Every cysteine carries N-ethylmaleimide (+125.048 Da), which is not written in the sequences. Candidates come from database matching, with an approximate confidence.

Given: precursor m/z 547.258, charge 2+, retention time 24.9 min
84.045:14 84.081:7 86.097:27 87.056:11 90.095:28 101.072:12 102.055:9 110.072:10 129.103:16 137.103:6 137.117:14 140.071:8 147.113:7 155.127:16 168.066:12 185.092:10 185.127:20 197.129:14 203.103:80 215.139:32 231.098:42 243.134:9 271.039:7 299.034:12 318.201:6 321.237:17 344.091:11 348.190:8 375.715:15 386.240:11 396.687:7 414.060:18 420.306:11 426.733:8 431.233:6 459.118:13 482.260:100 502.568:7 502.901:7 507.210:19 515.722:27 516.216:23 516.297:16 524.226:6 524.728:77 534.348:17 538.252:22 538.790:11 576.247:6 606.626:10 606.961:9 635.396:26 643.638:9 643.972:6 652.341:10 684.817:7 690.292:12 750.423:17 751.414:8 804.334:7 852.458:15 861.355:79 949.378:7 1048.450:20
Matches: {"CDDTNVR(+10.01)K(+8.01)": "90%"}
PTMs: a heavy SILAC label on R7 and a heavy SILAC label on K8
Formula: C30[13C]12H70N8[15N]6O17S
Share of listed intensity explained: 17%
Bonds covered: 6 of 7
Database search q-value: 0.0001
Protein: GTPase-GDP dissociation stimulator vimar (vimar, A1Z6S7)
Species: Drosophila melanogaster
Observed mass: 1092.501 Da
Order taken from the database: C1-D2
What each peak is:
84.045 14 ?
84.081 7 ?
86.097 27 ?
87.056 11 immonium N
90.095 28 ?
101.072 12 ?
102.055 9 ?
110.072 10 ?
129.103 16 ?
137.103 6 ?
137.117 14 y1-18
140.071 8 ?
147.113 7 ?
155.127 16 y1
168.066 12 ?
185.092 10 ?
185.127 20 ?
197.129 14 ?
203.103 80 ?
215.139 32 ?
231.098 42 ?
243.134 9 ?
271.039 7 ?
299.034 12 ?
318.201 6 y5^2+
321.237 17 y2
344.091 11 b2
348.190 8 ?
375.715 15 y6^2+
386.240 11 ?
396.687 7 ?
414.060 18 ?
420.306 11 y3
426.733 8 ?
431.233 6 ?
459.118 13 b3
482.260 100 ?
502.568 7 ?
502.901 7 ?
507.210 19 ?
515.722 27 ?
516.216 23 ?
516.297 16 ?
524.226 6 ?
524.728 77 ?
534.348 17 y4
538.252 22 precursor-18^2+
538.790 11 ?
576.247 6 ?
606.626 10 ?
606.961 9 ?
635.396 26 y5
643.638 9 ?
643.972 6 ?
652.341 10 ?
684.817 7 ?
690.292 12 ?
750.423 17 y6
751.414 8 ?
804.334 7 ?
852.458 15 ?
861.355 79 ?
949.378 7 ?
1048.450 20 ?

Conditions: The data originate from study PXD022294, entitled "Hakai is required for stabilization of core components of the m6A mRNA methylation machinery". Taxon: Drosophila melanogaster. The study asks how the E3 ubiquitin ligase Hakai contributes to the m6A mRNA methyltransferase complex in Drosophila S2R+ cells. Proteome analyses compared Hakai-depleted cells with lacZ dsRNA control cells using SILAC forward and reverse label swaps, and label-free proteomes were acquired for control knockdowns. Experimental condition: strain: S2R+; material: cells; silac mix: Hakai knockdown (heavy) vs lacZ control knockdown (light), forward. The protease used was trypsin. Fragmentation by HCD; spectra measured on Q Exactive Plus.